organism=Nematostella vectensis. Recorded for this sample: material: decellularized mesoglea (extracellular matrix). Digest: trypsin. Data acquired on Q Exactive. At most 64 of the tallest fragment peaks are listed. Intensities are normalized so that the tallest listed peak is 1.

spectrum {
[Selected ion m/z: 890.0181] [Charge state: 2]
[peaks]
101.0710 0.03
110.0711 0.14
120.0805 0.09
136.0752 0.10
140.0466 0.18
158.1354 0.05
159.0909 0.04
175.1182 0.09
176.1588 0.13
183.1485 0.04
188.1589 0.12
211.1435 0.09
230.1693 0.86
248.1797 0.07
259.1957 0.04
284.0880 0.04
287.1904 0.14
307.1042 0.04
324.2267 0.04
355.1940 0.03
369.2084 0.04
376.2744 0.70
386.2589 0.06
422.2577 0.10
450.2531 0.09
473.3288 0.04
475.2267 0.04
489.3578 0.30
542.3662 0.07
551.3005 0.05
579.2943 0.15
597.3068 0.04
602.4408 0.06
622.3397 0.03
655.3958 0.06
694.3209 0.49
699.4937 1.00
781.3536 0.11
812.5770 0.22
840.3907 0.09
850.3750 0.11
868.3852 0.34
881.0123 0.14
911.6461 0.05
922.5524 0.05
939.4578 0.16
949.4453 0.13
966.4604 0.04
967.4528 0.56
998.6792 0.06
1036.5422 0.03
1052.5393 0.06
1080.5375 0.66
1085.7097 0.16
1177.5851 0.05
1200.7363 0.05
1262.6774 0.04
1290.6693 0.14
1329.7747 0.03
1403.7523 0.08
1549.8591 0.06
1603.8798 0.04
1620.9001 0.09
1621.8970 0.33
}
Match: [TMT6plex]-GYEDSSVLPLIK[TMT6plex], very strong, 99%
Monoisotopic mass: 1778.0231 Da; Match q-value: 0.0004; From protein: Dipeptidyl-peptidase IV (NEMVEDRAFT_v1g197301, A7RHS0); Protein positions: 963-974; Species: Nematostella vectensis; Neutral mass: 1778.022 Da; Residues the ladder does not order: none
Ion assignments:
y1+	376.2744
y2+	489.3578
y3+	602.4408
y4+	699.4937
y5+	812.5770
y6+	911.6461
y7+	998.6792
y8+	1085.7097
y9+	1200.7363
y10+	1329.7747
b1+	287.1904
b2+	450.2531
b3+	579.2943
b4+	694.3209
b5+	781.3536
b6+	868.3852
b7+	967.4528
b8+	1080.5375
b9+	1177.5851
b10+	1290.6693
b11+	1403.7523
b6-H2O+	850.3750
b7-H2O+	949.4453
a1+	259.1957
a2+	422.2577
a3+	551.3005
a6+	840.3907
a7+	939.4578
a8+	1052.5393
a10+	1262.6774
precursor-H2O++	881.0123
int LP-CO	183.1485
int LP	211.1435
int LPL	324.2267
immonium Y	136.0752
tag ion	230.1693